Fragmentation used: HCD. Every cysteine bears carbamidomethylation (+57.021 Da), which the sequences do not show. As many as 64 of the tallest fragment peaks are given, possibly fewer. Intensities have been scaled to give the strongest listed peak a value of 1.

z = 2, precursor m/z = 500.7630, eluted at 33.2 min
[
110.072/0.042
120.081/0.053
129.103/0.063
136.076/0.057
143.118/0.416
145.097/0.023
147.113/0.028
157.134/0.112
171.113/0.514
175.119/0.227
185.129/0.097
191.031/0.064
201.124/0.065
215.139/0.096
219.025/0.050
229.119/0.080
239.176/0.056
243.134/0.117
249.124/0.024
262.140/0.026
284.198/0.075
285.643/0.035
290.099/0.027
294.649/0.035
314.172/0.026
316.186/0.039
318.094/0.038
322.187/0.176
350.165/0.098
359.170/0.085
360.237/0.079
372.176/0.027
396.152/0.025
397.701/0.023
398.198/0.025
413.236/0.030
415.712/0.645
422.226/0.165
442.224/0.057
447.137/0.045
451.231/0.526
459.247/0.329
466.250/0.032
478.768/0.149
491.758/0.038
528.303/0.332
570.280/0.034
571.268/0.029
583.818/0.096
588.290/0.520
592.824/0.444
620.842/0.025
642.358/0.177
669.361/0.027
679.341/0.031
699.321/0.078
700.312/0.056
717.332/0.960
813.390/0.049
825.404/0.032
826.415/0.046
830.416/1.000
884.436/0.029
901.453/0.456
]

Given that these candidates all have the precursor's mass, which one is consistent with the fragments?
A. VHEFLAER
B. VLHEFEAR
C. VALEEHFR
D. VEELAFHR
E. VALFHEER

Candidate C: VALEEHFR.

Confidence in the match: 99%
What each peak is:
- 830.416: y6
- 717.332: y5
- 415.712: y6(2+)
- 451.231: y7(2+)
- 588.290: y4
- 171.113: b2
- 901.453: y7
- 143.118: a2
- 459.247: y3
- 175.119: y1
- 322.187: y2
- 243.134: internal-LE
- 157.134: internal-AL-CO
- 350.165: y5-H2O(2+)
- 185.129: internal-AL
- 215.139: internal-LE-CO
- 359.170: y5(2+)
- 699.321: y5-H2O
- 284.198: b3
- 442.224: y3-NH3
- 700.312: y5-NH3
- 120.081: Imm-F
- 813.390: y6-NH3
- 826.415: b7
- 110.072: Imm-H
- 491.758: parent-H2O(2+)
- 285.643: y4-H2O(2+)
- 294.649: y4(2+)
- 570.280: y4-H2O
- 679.341: b6
- 413.236: b4
- 571.268: y4-NH3
- 884.436: y7-NH3
- 372.176: internal-LEE
- 314.172: internal-ALE
- 396.152: internal-EEH